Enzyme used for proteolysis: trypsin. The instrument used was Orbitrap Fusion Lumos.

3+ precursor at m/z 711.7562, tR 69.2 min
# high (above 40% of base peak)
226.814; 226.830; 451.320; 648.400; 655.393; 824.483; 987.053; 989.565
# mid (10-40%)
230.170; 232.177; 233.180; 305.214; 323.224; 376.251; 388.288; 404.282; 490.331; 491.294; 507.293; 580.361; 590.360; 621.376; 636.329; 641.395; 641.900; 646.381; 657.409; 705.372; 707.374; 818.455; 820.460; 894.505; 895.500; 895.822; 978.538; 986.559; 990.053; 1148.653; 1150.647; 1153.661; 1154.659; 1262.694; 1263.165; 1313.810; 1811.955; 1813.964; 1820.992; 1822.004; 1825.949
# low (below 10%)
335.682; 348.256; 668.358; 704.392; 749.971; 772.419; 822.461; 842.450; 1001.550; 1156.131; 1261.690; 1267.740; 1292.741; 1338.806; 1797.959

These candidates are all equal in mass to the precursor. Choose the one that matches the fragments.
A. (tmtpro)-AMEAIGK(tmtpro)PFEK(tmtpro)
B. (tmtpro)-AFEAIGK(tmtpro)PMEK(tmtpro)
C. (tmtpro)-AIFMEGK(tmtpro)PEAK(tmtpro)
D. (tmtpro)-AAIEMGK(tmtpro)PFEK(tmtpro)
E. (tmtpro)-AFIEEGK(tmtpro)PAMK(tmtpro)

Choose A, (tmtpro)-AMEAIGK(tmtpro)PFEK(tmtpro).

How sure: 99%
Marked peaks: y(1) +K(tmtpro) at 451.320 | y(2) +E at 580.361 | y(4) +PF at 824.483 | y(6) +GK(tmtpro) at 1313.810 | y(6)^2 at 657.409 | b(1) +(tmtpro)-A at 376.251 | b(2) +M at 507.293 | b(3) +E at 636.329 | b(4) +A at 707.374 | b(5) +I at 820.460 | b(7)^2 +GK(tmtpro) at 655.393 | y(6)-H2O^2 at 648.400 | b(7)-NH3 at 1292.741 | b(7)-H2O^2 at 646.381 | a(1) at 348.256 | cleaved tag at 305.214